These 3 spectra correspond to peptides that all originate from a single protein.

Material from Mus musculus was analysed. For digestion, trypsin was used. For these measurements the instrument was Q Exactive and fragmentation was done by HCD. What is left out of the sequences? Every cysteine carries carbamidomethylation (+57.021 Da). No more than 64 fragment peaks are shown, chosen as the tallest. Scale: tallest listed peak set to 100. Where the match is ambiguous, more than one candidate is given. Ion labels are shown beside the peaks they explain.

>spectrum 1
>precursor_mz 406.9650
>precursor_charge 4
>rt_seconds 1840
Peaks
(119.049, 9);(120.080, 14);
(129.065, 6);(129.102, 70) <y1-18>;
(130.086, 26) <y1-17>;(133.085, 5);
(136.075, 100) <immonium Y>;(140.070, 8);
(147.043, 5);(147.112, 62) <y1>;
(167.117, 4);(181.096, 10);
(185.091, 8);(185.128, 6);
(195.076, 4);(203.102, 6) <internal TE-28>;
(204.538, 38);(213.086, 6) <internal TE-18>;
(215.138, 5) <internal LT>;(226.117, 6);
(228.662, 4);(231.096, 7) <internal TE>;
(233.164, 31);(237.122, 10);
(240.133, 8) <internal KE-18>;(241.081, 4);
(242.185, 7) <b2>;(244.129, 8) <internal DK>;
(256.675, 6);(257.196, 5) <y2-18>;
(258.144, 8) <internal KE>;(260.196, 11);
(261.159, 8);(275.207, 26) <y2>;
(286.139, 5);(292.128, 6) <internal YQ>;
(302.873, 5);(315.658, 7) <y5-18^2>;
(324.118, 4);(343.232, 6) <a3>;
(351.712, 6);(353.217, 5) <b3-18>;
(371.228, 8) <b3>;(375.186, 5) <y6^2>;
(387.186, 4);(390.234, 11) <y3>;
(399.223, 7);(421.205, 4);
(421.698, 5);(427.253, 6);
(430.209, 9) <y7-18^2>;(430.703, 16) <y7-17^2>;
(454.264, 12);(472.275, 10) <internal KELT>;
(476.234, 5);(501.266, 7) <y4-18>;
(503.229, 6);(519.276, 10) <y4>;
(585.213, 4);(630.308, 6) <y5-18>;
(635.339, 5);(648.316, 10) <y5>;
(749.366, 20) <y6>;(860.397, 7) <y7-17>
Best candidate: IKELTYQTEEDKK, high

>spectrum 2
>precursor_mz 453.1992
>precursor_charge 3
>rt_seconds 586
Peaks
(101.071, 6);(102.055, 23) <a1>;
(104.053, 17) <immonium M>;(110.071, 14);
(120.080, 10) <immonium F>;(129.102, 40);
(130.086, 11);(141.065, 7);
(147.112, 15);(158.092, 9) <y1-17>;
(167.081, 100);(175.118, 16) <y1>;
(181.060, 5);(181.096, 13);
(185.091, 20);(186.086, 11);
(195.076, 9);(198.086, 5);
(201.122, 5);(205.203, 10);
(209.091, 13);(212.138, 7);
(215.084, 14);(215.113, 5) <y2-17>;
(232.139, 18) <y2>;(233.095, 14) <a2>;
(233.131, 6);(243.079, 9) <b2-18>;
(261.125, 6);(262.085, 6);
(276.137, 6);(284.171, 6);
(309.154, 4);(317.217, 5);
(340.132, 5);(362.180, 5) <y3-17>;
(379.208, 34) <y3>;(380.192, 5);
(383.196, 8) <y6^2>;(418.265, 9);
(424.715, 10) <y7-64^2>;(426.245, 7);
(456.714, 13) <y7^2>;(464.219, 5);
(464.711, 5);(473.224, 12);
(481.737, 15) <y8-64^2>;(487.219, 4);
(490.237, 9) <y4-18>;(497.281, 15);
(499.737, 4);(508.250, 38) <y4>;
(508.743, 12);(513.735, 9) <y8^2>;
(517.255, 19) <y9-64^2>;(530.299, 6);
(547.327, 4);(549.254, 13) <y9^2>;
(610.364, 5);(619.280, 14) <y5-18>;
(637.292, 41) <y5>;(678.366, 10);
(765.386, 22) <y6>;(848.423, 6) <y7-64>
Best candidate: EMANM[+15.9949]KEEFGR, very high

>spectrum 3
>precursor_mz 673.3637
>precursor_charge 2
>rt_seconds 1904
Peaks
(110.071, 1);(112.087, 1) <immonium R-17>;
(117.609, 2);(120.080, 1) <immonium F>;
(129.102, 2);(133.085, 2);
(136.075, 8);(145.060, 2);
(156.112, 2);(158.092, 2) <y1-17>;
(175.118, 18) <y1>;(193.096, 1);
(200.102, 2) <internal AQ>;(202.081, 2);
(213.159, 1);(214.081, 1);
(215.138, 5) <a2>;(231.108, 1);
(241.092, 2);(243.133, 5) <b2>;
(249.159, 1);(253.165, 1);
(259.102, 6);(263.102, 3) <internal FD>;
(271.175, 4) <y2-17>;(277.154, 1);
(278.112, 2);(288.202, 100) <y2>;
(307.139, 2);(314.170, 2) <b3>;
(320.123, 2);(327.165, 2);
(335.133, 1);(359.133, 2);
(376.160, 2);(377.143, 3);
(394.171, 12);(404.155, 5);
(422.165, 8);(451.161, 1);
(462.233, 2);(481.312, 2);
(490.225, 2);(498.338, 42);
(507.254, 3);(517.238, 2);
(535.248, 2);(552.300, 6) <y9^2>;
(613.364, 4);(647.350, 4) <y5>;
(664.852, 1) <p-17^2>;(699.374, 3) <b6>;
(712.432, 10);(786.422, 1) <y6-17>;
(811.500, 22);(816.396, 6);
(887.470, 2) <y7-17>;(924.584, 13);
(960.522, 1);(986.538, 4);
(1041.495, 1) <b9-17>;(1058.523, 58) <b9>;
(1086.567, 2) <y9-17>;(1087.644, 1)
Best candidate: LEAQTRPFDIR, very high

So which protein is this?
Myosin-6 (Myh6, Q02566).